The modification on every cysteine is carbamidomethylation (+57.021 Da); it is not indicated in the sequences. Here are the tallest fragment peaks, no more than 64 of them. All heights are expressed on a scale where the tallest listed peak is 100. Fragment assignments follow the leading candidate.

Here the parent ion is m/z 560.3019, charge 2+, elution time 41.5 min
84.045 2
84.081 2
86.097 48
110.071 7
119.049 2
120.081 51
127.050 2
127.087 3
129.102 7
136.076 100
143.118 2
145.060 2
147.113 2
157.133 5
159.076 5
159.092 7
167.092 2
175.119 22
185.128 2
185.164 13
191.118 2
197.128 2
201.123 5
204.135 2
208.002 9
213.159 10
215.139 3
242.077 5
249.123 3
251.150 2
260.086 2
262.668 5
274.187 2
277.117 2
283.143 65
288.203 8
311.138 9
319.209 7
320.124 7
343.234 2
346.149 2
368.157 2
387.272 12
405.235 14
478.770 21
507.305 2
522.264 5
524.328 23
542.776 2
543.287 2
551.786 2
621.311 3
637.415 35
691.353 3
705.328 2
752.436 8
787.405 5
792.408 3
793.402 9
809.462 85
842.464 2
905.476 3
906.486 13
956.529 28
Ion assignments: Y immonium (136.076), y7 (809.462), a2 (283.143), F immonium (120.081), L/I immonium (86.097), y5 (637.415), y8 (956.529), y4 (524.328), y1 (175.119), y8²⁺ (478.770), y7²⁺ (405.235), int VL-CO (185.164), y3 (387.272), int VL (213.159), b2 (311.138), y2 (288.203), y6 (752.436), int FGD (320.124), H immonium (110.071), y5²⁺ (319.209), y4²⁺ (262.668), p-NH3²⁺ (551.786), b3 (368.157), int LH (251.150), y4-NH3 (507.305)
Peptide matches: {"YFGDLHVLR": "very strong, 99%"}
Modified residues: none; Elemental formula: C53H78N14O13; Mass error: +1.8 ppm; Share of listed intensity explained: 81%; Cleavages seen: 8 of 8; Protein: ABC-type polar-amino-acid transporter (RAM_12020, A0A9R0NUG9); Species: Amycolatopsis mediterranei; Order not shown by the fragments: none

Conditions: The sample was prepared from Amycolatopsis mediterranei S699. Cells lysed in SDS/DTT buffer with heat-freeze cycles and bead beating, acetone/TCA precipitation, trypsin digestion (in-solution or in-gel), nanoLC C18 reversed-phase with data-dependent MS/MS on an Orbitrap. The sample: material: cells. Peptides were produced with trypsin as the protease. Spectrometer: Q Exactive.